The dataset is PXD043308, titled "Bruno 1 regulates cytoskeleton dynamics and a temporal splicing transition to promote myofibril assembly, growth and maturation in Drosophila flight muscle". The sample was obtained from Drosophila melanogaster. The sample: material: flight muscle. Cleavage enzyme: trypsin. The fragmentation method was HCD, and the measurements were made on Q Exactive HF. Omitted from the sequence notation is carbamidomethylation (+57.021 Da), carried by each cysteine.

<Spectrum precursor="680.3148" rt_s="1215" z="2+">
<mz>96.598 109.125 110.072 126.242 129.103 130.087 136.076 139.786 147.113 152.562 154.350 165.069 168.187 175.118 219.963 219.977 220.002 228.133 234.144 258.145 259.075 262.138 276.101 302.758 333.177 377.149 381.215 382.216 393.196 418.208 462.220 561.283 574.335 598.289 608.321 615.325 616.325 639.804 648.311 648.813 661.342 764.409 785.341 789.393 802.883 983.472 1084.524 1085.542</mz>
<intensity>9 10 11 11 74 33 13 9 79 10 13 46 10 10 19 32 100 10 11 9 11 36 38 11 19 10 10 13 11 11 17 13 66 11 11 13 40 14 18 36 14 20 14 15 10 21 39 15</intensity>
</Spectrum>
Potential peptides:
  M(ox)QTGHVEVEADK: 0.99
Molecular formula: C55H90N16O22S
Error: +1.0 ppm
Explained intensity: 41%
Bonds covered: 8 of 11
Species: Drosophila melanogaster
Neutral mass: 1358.615 Da
Ion assignments: 110.072: immonium H; 129.103: y1-H2O; 130.087: y1-NH3; 147.113: y1; 259.075: b2-NH3; 262.138: y2; 276.101: b2; 333.177: y3; 377.149: b3; 462.220: y4; 561.283: y5; 598.289: y11-NH3++; 648.311: precursor-CH4SO++; 789.393: y7; 983.472: y9; 1084.524: y10